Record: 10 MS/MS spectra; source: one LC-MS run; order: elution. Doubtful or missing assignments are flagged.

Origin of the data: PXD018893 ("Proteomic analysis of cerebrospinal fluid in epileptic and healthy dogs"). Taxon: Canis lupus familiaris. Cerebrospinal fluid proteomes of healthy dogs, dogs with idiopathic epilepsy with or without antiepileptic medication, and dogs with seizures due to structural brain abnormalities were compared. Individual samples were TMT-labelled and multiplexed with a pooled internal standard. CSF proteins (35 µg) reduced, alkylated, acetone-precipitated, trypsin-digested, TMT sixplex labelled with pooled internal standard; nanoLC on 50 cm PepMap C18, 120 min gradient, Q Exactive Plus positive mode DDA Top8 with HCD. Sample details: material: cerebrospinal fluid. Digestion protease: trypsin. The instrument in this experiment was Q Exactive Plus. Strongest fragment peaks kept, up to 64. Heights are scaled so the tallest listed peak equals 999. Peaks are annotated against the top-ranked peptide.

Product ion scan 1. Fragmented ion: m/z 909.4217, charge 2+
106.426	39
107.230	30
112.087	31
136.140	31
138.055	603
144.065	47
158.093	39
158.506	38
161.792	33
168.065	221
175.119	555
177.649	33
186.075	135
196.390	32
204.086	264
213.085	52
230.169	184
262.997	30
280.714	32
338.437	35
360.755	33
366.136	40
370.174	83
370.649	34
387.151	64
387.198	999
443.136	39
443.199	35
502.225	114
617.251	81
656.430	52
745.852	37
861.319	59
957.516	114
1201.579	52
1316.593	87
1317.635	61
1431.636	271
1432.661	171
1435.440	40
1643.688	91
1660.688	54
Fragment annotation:
y(1) +R 175.119
y(3) +PD 387.198
y(4) +D 502.225
y(5) +D 617.251
y(7) +ED 861.319
b(4) 656.430
b(7) +GED 957.516
b(9) +ED 1201.579
b(11) +DD 1431.636
y(1)-NH3 158.093
y(3)-NH3 370.174
internal-DP 213.085
internal-DDDP 443.136
immonium R-NH3 112.087
cleaved tag 230.169
Candidate sequences: {"(+229.16)-KGLQGEDEDDDPDR": "90%"}

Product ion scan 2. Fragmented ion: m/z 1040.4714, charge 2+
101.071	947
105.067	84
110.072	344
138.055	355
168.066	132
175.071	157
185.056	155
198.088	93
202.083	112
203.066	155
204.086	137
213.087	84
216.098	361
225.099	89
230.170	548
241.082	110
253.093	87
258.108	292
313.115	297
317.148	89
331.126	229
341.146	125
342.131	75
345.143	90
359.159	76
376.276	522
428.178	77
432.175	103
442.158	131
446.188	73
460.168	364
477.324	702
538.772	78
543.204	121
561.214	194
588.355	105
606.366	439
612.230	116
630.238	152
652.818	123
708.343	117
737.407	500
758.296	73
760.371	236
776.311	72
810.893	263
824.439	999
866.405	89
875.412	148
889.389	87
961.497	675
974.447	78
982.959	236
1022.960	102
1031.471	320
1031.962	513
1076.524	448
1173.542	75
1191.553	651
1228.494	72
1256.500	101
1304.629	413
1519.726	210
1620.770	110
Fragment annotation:
y(1) +K(+229.16) 376.276
y(2) +T 477.324
y(3) +E 606.366
y(4) +M 737.407
y(5) +S 824.439
y(6) +H 961.497
y(7) +D 1076.524
y(8) +D 1191.553
y(9) +L 1304.629
y(9)²⁺ 652.818
y(11) +SQ 1519.726
y(11)²⁺ 760.371
y(12) +T 1620.770
y(12)²⁺ 810.893
y(13)²⁺ +E 875.412
y(15)²⁺ +SQ 982.959
b(2) +DS 203.066
b(3) +Q 331.126
b(4) +E 460.168
b(5) +T 561.214
b(7) +SQ 776.311
b(8) +L 889.389
b(11) +DDH 1256.500
y(3)-H2O 588.355
y(8)-H2O 1173.542
y(10)-NH3²⁺ 708.343
y(13)-H2O²⁺ 866.405
y(15)-NH3²⁺ 974.447
b(2)-H2O 185.056
b(3)-H2O 313.115
b(4)-H2O 442.158
b(5)-H2O 543.204
b(6)-H2O 630.238
b(7)-H2O 758.296
a(2) 175.071
a(4) 432.175
precursor-H2O²⁺ 1031.471
precursor-NH3²⁺ 1031.962
internal-SQ-H2O 198.088
internal-SQ 216.098
internal-HS 225.099
internal-DH 253.093
internal-QE 258.108
internal-TSQ 317.148
internal-QET-H2O 341.146
internal-SQE 345.143
internal-QET 359.159
internal-SQET 446.188
immonium Q 101.071
immonium H 110.072
cleaved tag 230.170
Candidate sequences: {"DSQETSQLDDHSMETK(+229.16)": "99%"}

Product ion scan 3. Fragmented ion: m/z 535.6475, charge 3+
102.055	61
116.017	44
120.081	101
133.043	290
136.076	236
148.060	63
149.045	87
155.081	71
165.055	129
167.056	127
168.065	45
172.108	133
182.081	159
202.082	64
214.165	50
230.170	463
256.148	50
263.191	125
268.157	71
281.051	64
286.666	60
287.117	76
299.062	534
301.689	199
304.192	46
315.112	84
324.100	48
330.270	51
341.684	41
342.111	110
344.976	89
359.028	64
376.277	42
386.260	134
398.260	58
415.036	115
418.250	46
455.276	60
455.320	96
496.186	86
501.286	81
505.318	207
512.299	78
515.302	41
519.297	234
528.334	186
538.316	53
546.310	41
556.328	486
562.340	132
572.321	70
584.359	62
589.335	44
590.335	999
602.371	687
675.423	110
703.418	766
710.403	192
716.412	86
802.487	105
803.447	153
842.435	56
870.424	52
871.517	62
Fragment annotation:
y(1) +E 148.060
y(2) +K(+229.16) 505.318
y(3) +P 602.371
y(3)²⁺ 301.689
y(4) +N 716.412
y(5) +S 803.447
b(2) +(+229.16)-ST 418.250
b(3) +T 519.297
b(4) +A 590.335
b(5) +L 703.418
b(6) +V 802.487
y(3)-H2O 584.359
b(3)-H2O 501.286
b(4)-H2O 572.321
b(7)-H2O 871.517
a(4) 562.340
a(5) 675.423
internal-SN 202.082
internal-PK(+229.16) 455.320
immonium E 102.055
cleaved tag 230.170
Candidate sequences: {"(+229.16)-STTALVSNPK(+229.16)E": "99%"}

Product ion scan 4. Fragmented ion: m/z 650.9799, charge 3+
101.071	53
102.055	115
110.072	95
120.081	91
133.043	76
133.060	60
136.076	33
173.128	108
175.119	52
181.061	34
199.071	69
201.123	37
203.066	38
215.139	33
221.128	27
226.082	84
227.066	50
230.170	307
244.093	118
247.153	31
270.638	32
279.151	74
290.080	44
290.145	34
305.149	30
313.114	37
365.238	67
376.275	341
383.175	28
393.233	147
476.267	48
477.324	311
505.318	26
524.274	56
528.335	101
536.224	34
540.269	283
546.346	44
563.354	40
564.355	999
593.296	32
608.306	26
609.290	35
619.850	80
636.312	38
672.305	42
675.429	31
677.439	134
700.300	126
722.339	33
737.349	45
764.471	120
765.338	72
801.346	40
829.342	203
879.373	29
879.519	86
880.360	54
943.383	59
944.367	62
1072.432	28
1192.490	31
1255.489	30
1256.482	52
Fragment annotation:
y(1) +K(+229.16) 376.275
y(2) +T 477.324
y(3) +S 564.355
y(4) +I 677.439
y(5) +S 764.471
b(1) +(+229.16)-Y 393.233
b(2) +M(+15.99) 540.269
b(3) +C(+57.02) 700.300
b(4) +E 829.342
b(5) +N(+0.98) 944.367
b(6) +Q 1072.432
y(3)-H2O 546.346
b(2)-CH4SO 476.267
b(4)-CH4SO 765.338
b(8)-H2O 1256.482
a(1) 365.238
a(3) 672.305
a(4) 801.346
internal-SI-CO 173.128
internal-SI 201.123
internal-DS 203.066
internal-N(+0.98)Q 244.093
internal-C(+57.02)E 290.080
immonium Q 101.071
immonium E 102.055
immonium C(cam) 133.043
immonium Y 136.076
cleaved tag 230.170
Candidate sequences: {"(+229.16)-YM(+15.99)C(+57.02)EN(+0.98)QDSISTK(+229.16)": "55%", "(+229.16)-YM(+15.99)C(+57.02)ENQDSISTK(+229.16) with an M+1 precursor": "30%", "(+229.16)-YM(+15.99)C(+57.02)ENQ(+0.98)DSISTK(+229.16)": "15%"}

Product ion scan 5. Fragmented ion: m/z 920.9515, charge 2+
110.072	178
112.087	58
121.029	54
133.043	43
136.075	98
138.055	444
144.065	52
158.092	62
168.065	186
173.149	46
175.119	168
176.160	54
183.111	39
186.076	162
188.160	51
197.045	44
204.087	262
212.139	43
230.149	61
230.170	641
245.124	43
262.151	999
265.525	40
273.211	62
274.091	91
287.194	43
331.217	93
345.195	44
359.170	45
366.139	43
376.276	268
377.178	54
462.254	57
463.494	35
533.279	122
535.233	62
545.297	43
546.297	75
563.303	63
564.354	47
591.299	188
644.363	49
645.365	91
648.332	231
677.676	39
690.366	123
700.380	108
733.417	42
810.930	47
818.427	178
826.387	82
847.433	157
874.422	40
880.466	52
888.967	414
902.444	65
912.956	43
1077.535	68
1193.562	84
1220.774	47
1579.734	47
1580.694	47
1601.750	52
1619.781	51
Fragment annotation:
y(1) +R 175.119
y(2) +S 262.151
y(3) +N(+0.98) 377.178
y(6) +TIG 648.332
b(1) +(+229.16)-T 331.217
b(2) +M 462.254
b(3) +E 591.299
b(4) +V 690.366
b(5) +Q 818.427
b(8) +PYN(+0.98) 1193.562
b(12) 1579.734
y(1)-NH3 158.092
y(2)-NH3 245.124
y(3)-H2O 359.170
a(3) 563.303
immonium R-NH3 112.087
immonium Y 136.075
cleaved tag 230.170
Candidate sequences: {"(+229.16)-TMEVQPYN(+0.98)TIGN(+0.98)SR": "98%"}

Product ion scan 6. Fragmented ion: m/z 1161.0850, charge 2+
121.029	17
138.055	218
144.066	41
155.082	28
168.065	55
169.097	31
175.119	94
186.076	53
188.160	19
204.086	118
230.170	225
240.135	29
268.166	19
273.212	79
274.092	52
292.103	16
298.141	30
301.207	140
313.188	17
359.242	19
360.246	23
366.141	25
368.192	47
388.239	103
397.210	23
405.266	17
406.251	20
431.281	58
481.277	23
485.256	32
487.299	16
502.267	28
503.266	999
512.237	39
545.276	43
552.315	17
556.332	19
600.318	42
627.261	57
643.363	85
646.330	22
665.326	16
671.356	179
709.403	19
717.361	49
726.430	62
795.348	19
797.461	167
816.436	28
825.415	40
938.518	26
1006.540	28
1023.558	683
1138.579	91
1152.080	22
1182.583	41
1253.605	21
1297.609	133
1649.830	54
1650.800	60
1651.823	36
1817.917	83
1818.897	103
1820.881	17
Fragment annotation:
y(1) +R 175.119
y(3) +LA 359.242
y(4) +Q 487.299
y(7) +PAA 726.430
y(8) +A 797.461
y(10) +PE 1023.558
y(11) +D 1138.579
y(12) +D 1253.605
y(18) 1817.917
b(1) +(+229.16)-A 301.207
b(2) +S 388.239
b(3) +D 503.266
b(4) +P 600.318
b(5) +A 671.356
b(8) +PGL 938.518
b(10) +ED 1182.583
b(11) +D 1297.609
y(7)-NH3 709.403
y(10)-NH3 1006.540
b(3)-H2O 485.256
a(1) 273.212
a(2) 360.246
a(5) 643.363
precursor-NH3²⁺ 1152.080
internal-PG 155.082
internal-PA 169.097
internal-APA 240.135
internal-PGL 268.166
internal-PEA 298.141
internal-AQL 313.188
internal-PAAQ 368.192
internal-PGLE 397.210
internal-PAAQL 481.277
internal-PGLED 512.237
internal-PAAQLA 552.315
internal-PGLEDD 627.261
cleaved tag 230.170
Candidate sequences: {"(+229.16)-ASDPAPGLEDDPEAPAAQLAR with an M+1 precursor": "99%"}

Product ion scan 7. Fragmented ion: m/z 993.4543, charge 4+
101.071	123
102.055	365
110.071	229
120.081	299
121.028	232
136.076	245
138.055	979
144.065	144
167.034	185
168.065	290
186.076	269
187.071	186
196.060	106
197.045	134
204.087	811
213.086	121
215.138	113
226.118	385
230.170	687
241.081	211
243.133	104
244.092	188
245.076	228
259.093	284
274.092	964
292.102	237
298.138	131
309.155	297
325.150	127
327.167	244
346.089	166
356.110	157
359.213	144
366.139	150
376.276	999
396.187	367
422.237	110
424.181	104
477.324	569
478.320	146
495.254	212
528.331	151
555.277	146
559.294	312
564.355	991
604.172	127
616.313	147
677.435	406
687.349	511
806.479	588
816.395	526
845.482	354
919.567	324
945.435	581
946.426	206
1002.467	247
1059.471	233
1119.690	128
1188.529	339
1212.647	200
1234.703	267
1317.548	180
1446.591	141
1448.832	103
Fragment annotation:
y(1) +K(+229.16) 376.276
y(2) +T 477.324
y(3) +S 564.355
y(4) +L 677.435
y(5) +E 806.479
y(6) +I 919.567
y(8) +SL 1119.690
y(9) +D 1234.703
y(11) +TI 1448.832
b(1) +(+229.16)-E 359.213
b(3) +AE 559.294
b(4) +G 616.313
b(5) +A 687.349
b(6) +E 816.395
b(7) +E 945.435
b(8) +G 1002.467
b(9) +G 1059.471
b(10) +E 1188.529
b(11) +E 1317.548
b(12) +E 1446.591
internal-EG 187.071
internal-DP 213.086
internal-TI 215.138
internal-PQ 226.118
internal-EE-H2O 241.081
internal-IE 243.133
internal-EGG 244.092
internal-ED 245.076
internal-EE 259.093
internal-PQT-H2O 309.155
internal-PQT 327.167
internal-DDD 346.089
internal-PQTID 555.277
immonium Q 101.071
immonium E 102.055
cleaved tag 230.170
Candidate sequences: {"(+229.16)-EAEGAEEGGEEEDDDEEMDPQTIDSLIELSTK(+229.16) with an M+2 precursor": "98%"}

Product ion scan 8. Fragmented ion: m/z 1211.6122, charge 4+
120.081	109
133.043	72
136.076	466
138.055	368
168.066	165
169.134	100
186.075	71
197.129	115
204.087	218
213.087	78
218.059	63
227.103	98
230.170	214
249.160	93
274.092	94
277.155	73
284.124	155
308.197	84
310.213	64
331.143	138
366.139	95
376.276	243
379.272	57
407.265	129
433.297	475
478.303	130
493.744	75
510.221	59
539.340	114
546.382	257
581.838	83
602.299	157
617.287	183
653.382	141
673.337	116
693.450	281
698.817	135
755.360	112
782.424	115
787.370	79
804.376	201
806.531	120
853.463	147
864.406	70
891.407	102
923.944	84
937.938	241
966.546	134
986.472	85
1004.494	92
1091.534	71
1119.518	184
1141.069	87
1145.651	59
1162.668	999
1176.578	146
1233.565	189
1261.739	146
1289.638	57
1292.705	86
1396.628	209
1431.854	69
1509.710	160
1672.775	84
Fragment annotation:
y(1) +K(+229.16) 376.276
y(2) +G 433.297
y(3) +L 546.382
y(4) +F 693.450
y(5) +L 806.531
y(9) 1292.705
b(11)²⁺ 787.370
b(13)²⁺ +PG 864.406
b(14)²⁺ +F 937.938
b(15)²⁺ +P 986.472
b(17)²⁺ +PL 1091.534
b(18)²⁺ +V 1141.069
b(19)²⁺ +A 1176.578
b(21)²⁺ +PE 1289.638
internal-PDA 284.124
internal-PPL 308.197
internal-PLV 310.213
internal-PPLV 407.265
internal-PPLVA 478.303
internal-PEPDA 510.221
immonium F 120.081
immonium C(cam) 133.043
cleaved tag 230.170
Candidate sequences: {"NEC(+57.02)FLAHK(+229.16)DDNPGFPPLVAPEPDALC(+57.02)AAFQDNEQLFLGK(+229.16)": "90%"}

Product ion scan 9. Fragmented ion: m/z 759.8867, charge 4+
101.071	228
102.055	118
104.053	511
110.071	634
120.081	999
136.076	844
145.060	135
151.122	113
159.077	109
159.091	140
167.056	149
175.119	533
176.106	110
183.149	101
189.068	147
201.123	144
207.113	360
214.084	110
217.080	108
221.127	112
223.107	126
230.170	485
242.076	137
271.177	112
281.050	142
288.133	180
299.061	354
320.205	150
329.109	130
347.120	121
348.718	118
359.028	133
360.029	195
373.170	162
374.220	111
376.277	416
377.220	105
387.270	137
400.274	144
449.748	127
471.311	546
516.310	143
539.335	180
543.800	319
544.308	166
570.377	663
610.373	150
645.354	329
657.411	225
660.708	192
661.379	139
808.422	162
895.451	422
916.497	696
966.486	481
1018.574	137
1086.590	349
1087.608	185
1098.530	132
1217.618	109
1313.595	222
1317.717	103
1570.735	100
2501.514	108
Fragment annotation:
y(1) +R 175.119
y(3) +VL 387.270
y(4) +E 516.310
y(5) +E 645.354
y(6) +Y 808.422
y(7) +S 895.451
y(8) +A 966.486
y(11) +DTM 1313.595
y(14) +TGV 1570.735
b(2) +(+229.16)-GI 400.274
b(3) +A 471.311
b(4) +V 570.377
b(5) +S 657.411
b(8) +GSD 916.497
b(10) +LG 1086.590
b(11) +M 1217.618
y(2)-NH3 271.177
internal-SG 145.060
internal-TG 159.077
internal-GM 189.068
internal-DT 217.080
internal-SGSD 347.120
internal-GSDL 373.170
immonium E 102.055
immonium M 104.053
immonium F 120.081
immonium Y 136.076
cleaved tag 230.170
Candidate sequences: {"(+229.16)-GIAVSGSDLGMVFTGVDTMASYEEVLR with an M+3 precursor": "99%"}

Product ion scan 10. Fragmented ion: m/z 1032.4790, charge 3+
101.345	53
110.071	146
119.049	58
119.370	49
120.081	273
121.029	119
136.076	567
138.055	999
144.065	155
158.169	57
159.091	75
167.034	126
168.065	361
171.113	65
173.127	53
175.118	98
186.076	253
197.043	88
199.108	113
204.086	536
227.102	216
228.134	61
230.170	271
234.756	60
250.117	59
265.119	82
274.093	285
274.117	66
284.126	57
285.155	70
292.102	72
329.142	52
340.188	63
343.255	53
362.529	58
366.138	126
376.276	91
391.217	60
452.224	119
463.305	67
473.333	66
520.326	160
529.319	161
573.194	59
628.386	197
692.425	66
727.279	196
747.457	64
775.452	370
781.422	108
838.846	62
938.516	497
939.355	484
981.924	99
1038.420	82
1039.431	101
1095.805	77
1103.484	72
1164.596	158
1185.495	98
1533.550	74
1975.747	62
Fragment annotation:
y(1) +R 175.118
y(3) +NY 452.224
y(4)²⁺ +N(+0.98) 284.126
y(5) +C(+57.02) 727.279
y(7) +PD 939.355
y(8) +V 1038.420
y(9) +F 1185.495
b(3) +(+229.16)-GLE 529.319
b(4) +V 628.386
b(5) +F 775.452
b(6) +Y 938.516
b(8) +PE 1164.596
a(5) 747.457
internal-LGN 285.155
internal-PEL 340.188
immonium F 120.081
immonium Y 136.076
cleaved tag 230.170
y(8) isotope 1039.431
Candidate sequences: {"(+229.16)-GLEVFYPELGNIGC(+57.02)MFVPDC(+57.02)N(+0.98)NYR with an M+1 precursor": "65%", "(+229.16)-GLEVFYPELGN(+0.98)IGC(+57.02)MFVPDC(+57.02)N(+0.98)NYR": "20%"}